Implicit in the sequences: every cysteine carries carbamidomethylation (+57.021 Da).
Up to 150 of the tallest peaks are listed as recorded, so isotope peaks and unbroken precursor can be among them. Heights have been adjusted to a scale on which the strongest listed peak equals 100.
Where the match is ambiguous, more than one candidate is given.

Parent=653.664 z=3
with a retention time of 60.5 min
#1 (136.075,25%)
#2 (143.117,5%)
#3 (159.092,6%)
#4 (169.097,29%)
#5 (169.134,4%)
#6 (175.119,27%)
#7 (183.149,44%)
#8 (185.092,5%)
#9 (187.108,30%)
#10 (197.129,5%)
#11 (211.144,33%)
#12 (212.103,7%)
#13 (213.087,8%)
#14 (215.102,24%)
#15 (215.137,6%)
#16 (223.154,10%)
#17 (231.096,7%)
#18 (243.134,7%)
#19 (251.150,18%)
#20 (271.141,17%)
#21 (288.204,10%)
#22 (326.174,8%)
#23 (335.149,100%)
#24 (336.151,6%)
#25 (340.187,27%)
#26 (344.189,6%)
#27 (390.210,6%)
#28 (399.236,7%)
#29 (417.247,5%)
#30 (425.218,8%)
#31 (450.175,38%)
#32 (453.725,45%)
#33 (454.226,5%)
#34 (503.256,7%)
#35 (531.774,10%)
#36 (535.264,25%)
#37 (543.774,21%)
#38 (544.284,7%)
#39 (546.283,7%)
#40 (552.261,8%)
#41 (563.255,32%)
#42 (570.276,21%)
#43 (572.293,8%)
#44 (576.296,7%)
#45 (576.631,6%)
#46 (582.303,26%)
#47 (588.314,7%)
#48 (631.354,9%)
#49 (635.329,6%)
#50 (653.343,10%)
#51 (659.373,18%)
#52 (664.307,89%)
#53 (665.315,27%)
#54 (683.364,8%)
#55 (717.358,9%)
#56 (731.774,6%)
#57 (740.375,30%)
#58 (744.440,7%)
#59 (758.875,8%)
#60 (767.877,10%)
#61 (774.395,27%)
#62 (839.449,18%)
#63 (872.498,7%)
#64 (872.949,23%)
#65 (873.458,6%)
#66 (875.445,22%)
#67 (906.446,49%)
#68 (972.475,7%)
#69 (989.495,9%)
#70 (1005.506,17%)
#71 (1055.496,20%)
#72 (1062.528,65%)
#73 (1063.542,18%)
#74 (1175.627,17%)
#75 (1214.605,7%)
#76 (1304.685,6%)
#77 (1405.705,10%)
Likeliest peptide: VDPLETELGVK[+114.0429]TLDCR
Est. probability: 99%
Mods: a diglycine remnant of ubiquitin on K11
Chemical formula: C82H139N23O30S
Intensity explained: 64%
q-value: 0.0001
Protein: Ubiquitin-protein ligase E3A (Ube3a, O08759)
Location: 420-435
Protein's organism: Mus musculus
Order not shown by the fragments: V1-D2, P3-L4, T6-E7
Fragment assignments: 175.12 -> y1; 335.15 -> y2; 450.18 -> y3; 563.26 -> y4; 664.31 -> y5; 906.45 -> y6; 453.73 -> y6²⁺; 1005.51 -> y7; 503.26 -> y7²⁺; 1062.53 -> y8; 531.77 -> y8²⁺; 1175.63 -> y9; 588.31 -> y9²⁺; 1405.71 -> y11; 767.88 -> y12²⁺; 872.95 -> y14²⁺; 582.30 -> y14³⁺; 215.10 -> b2; 758.88 -> y12-H2O²⁺; 187.11 -> a2; 183.15 -> internal PL-CO; 185.09 -> internal DP-CO; 197.13 -> internal TL-H2O; 211.14 -> internal PL; 213.09 -> internal DP; 215.14 -> internal TL; 231.10 -> internal ET; 243.13 -> internal LE; 340.19 -> internal PLE; 399.24 -> internal GVK[+114.0429]; 570.28 -> internal PLETE; 683.36 -> internal PLETEL; 336.15 -> y2 iso1; 454.23 -> y6²⁺ iso1; 665.32 -> y5 iso1; 873.46 -> y14²⁺ iso1

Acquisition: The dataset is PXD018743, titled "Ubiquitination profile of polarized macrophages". The specimen is from Mus musculus. Sample conditions: material: macrophages; treatment: interleukin-4; extract: K-ε-GG ubiquitin remnant peptide enrichment. Proteins were digested with trypsin. The fragmentation method was HCD, and the measurements were made on Q Exactive.